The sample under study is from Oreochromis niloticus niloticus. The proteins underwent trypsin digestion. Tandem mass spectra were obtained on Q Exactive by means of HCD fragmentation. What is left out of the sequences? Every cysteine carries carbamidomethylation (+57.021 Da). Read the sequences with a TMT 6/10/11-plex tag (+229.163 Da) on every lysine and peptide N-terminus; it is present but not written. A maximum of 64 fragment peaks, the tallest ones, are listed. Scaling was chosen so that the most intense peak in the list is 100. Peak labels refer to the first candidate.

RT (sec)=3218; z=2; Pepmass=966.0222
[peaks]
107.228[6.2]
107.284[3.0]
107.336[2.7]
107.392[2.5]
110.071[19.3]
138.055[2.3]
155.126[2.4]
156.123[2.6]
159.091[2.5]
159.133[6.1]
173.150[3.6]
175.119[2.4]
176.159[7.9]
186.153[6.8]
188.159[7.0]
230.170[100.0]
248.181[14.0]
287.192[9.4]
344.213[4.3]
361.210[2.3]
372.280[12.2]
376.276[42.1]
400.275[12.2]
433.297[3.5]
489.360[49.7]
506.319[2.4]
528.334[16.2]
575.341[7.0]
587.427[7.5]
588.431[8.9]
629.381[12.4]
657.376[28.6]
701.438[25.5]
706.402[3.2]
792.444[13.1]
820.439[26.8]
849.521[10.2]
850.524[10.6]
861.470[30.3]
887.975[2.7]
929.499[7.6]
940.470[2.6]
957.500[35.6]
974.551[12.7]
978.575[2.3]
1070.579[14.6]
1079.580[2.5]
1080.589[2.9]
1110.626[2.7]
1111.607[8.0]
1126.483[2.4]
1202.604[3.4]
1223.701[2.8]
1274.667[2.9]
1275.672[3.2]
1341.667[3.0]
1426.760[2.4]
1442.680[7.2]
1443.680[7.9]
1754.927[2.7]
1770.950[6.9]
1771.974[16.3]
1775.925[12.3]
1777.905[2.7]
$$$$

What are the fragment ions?
376.276: y1; 489.360: y2; 701.438: y4; 861.470: y5; 974.551: y6; 1111.607: y7; 1274.667: y8; 287.192: b1; 400.275: b2; 528.334: b3; 657.376: b4; 820.439: b5; 957.500: b6; 1070.579: b7; 1442.680: b10; 940.470: b6-NH3; 372.280: a2; 629.381: a4; 792.444: a5; 929.499: a6; 110.071: immonium H; 230.170: intact tag; 1275.672: y8 isotope; 1443.680: b10 isotope

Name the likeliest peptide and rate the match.
1. GLQEYHICPDLK (confidence 99%)

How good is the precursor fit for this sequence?
Theory gives m/z 966.0267; the error is then -4.6 ppm.

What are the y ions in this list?
y1, y2, y4, y5, y6, y7 and y8.

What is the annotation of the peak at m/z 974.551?
m/z 974.551 = y6; the last 6 residues (ICPDLK), charge 1+.

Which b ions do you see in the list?
b1, b2, b3, b4, b5, b6, b7 and b10.